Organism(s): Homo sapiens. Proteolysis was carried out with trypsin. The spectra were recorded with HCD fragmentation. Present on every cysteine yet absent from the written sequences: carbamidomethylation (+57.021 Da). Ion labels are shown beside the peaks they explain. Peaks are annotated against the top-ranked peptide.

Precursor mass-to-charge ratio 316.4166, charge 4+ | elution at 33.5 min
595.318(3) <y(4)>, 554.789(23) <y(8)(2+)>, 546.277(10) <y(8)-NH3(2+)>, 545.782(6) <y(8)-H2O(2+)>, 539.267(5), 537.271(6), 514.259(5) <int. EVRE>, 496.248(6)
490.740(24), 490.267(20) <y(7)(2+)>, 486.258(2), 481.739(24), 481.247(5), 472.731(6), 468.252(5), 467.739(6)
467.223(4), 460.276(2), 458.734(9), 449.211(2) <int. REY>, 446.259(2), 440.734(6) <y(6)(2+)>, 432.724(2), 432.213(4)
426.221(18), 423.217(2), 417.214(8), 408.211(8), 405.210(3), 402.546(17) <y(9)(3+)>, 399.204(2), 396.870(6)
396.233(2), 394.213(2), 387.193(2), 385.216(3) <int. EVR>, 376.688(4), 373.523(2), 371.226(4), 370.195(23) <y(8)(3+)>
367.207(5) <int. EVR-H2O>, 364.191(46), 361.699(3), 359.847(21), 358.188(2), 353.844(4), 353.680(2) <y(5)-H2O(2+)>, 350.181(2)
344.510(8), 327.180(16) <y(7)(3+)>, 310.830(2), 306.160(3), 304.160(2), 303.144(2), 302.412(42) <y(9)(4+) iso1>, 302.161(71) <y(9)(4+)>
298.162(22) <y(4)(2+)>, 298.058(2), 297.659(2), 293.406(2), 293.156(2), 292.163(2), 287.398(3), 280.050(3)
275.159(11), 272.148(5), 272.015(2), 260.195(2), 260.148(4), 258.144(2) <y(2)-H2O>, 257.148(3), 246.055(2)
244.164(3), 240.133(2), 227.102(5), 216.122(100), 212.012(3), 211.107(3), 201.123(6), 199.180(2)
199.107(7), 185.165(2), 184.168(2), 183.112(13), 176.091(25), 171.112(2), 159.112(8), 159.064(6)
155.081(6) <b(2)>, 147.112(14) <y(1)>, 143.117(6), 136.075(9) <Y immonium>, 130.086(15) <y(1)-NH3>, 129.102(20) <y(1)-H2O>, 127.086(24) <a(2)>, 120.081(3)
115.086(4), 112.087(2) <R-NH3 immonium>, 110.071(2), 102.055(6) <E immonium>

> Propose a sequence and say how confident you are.
1. GPEVREYREK (99%)